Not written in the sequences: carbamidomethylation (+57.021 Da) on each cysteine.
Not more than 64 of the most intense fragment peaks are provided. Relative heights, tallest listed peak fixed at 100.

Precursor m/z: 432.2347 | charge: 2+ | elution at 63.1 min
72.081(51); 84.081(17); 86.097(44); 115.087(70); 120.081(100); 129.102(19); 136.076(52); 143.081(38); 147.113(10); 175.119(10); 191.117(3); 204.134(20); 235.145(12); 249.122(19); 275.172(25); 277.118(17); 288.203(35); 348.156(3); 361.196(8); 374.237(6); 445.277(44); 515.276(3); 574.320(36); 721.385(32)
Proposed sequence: AAFEAVAGK (99%)
Molecular formula: C39H62N10O12; Share of listed intensity explained: 76%; Backbone bonds with an ion: 7 of 8; Stretches of unproven order: none
Peak assignments: 147.113 = y1 | 204.134 = y2 | 275.172 = y3 | 374.237 = y4 | 445.277 = y5 | 574.320 = y6 | 721.385 = y7 | 361.196 = y7^2+ | 143.081 = b2 | 129.102 = y1-18 | 115.087 = a2 | 249.122 = internal FE-28 | 277.118 = internal FE | 348.156 = internal AFE | 72.081 = Imm-V | 84.081 = Imm-K-17 | 120.081 = Imm-F

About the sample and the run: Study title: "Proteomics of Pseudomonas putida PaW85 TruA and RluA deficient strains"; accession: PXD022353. The sample analysed here came from Pseudomonas putida KT2440. Conditions of this sample: strain: PaW85 (KT2440 isogenic); material: whole cells; genotype: rluA deletion; medium: M9 glucose + casamino acids; time: mid-log phase. Digestion of the proteins employed trypsin. Acquired on LTQ Orbitrap XL.